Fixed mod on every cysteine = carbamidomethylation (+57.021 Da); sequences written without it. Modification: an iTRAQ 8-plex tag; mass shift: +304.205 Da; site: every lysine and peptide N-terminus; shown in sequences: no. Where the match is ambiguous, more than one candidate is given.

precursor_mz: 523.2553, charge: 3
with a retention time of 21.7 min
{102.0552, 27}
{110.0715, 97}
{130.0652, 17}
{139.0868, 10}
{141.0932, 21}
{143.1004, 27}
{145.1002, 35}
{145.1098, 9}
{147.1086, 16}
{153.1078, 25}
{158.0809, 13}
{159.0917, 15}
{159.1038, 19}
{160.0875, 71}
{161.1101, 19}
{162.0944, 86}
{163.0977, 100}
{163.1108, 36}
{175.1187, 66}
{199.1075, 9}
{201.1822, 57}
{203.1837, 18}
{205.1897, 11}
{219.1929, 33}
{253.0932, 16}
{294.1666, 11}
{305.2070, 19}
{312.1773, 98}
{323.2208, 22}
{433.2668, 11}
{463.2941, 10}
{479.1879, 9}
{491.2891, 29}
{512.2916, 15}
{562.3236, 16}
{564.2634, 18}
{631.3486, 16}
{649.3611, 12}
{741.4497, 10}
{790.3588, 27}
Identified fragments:
312.1773 y2
110.0715 immonium H
175.1187 y1
491.2891 b1
790.3588 y6
102.0552 immonium E
564.2634 y4
562.3236 b2
631.3486 b3-H2O
159.0917 immonium W
649.3611 b3
294.1666 y2-H2O
463.2941 a1
479.1879 internal PEHD
Leading candidate: WASEPEHDHR, high
Formula: C61[13C]7H98N21[15N]O21
Monoisotopic mass: 1566.7482 Da
Precursor error: -2.6 ppm
Cleavages seen: 7 of 9
From protein: Cytochrome c1, heme protein, mitochondrial (CYC1, P08574)
Neutral mass: 1566.744 Da

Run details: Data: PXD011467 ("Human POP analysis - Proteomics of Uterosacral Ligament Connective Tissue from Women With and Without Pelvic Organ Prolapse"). The sample analysed here came from Homo sapiens. Protease used: trypsin. Acquired on Q Exactive.